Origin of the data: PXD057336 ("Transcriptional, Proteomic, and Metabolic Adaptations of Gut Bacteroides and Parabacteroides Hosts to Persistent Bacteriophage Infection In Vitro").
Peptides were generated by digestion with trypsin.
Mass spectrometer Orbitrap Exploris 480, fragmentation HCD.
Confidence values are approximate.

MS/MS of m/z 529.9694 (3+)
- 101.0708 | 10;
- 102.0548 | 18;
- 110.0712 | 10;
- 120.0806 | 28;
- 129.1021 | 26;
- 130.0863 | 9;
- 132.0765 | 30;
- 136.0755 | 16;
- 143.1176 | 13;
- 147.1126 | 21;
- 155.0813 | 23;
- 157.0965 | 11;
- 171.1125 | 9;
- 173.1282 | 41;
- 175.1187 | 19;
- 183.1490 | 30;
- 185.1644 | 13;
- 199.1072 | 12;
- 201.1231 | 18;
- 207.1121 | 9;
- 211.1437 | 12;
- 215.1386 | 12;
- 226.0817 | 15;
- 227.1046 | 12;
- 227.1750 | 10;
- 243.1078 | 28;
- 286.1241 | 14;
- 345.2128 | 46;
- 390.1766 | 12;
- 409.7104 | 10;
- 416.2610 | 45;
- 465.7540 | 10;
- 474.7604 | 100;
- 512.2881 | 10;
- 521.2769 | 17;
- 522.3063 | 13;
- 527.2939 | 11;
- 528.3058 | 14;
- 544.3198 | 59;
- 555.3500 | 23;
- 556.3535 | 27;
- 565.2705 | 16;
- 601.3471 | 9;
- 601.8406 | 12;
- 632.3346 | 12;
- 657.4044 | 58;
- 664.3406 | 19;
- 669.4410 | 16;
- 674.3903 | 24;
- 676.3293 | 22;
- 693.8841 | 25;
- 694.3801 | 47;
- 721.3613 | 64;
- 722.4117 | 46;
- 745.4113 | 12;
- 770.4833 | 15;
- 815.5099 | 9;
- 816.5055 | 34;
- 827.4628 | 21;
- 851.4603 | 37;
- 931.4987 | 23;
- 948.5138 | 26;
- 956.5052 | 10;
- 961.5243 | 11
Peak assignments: y(1) +R at 175.1187 | y(4) +GIA at 416.2610 | y(5) +Q at 544.3198 | y(6) +L at 657.4044 | y(7) +I at 770.4833 | b(2) +LG at 171.1125 | b(6) at 565.2705 | b(7) +V at 664.3406 | b(8) +G at 721.3613 | b(9)++ +P at 409.7104 | b(10) +I at 931.4987 | y(5)-NH3 at 527.2939 | a(2) at 143.1176 | Imm-Q at 101.0708 | Imm-H at 110.0712
Proposed sequence: LGHADAVGPILQGIAR (prob. 99%)
Modified residues: none
Calculated mass: 1586.8893 Da
Matched intensity: 27%
Backbone bonds with an ion: 9 of 15
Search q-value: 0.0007
Precursor neutral mass: 1586.886 Da